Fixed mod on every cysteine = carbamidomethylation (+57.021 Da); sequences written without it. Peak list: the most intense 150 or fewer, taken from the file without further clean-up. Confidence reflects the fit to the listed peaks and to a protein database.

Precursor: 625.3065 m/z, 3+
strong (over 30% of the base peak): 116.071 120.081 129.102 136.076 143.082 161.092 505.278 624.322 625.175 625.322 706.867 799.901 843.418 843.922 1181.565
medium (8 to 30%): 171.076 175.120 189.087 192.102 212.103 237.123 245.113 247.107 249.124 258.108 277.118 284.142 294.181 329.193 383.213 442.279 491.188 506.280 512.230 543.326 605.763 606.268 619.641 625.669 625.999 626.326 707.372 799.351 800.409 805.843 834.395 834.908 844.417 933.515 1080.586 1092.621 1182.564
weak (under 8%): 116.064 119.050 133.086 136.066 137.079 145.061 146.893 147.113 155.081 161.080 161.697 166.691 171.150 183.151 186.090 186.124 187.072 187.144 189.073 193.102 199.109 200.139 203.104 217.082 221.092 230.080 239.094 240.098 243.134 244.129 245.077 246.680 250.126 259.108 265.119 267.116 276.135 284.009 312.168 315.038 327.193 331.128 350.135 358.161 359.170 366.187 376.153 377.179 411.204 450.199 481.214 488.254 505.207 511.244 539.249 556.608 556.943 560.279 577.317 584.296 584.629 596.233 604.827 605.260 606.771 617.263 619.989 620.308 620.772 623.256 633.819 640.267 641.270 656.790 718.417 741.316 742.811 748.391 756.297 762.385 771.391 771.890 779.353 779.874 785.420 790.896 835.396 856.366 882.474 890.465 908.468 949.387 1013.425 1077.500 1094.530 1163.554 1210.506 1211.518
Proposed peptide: STSGEGFQFGKKDPNFK
Assignment confidence: firm
Alternatives: none close
Modifications: none | Calculated monoisotopic mass: 1872.9006 Da | Precursor mass error: -1.6 ppm | Precursor neutral mass: 1872.898 Da
Annotation: 120.081 immonium F, 129.102 y1-H2O, 145.061 SG internal, 147.113 y1, 161.092 a2, 171.076 b2-H2O, 186.124 GK internal, 187.072 GE internal, 189.087 b2, 212.103 PN internal, 244.129 KD internal, 258.108 b3-H2O, 276.135 FQ internal, 294.181 y2, 331.128 SGEG internal, 359.170 PNF internal, 366.187 y6-NH3 2+, 488.254 y4-NH3, 505.278 y4, 506.280 y4 isotope, 604.827 y10 2+, 620.308 y5, 706.867 y12 2+, 707.372 y12 2+ isotope, 762.385 y13-H2O 2+, 771.391 y13 2+, 771.890 y13 2+ isotope, 790.896 y14-H2O 2+, 799.901 y14 2+, 800.409 y14 2+ isotope, 834.908 y15-NH3 2+, 843.418 y15 2+, 843.922 y15 2+ isotope, 844.417 y15 2+ 2nd isotope, 933.515 y8, 1080.586 y9

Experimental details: The sample originates from Homo sapiens. Proteolysis was carried out with trypsin. Which fragmentation method? HCD.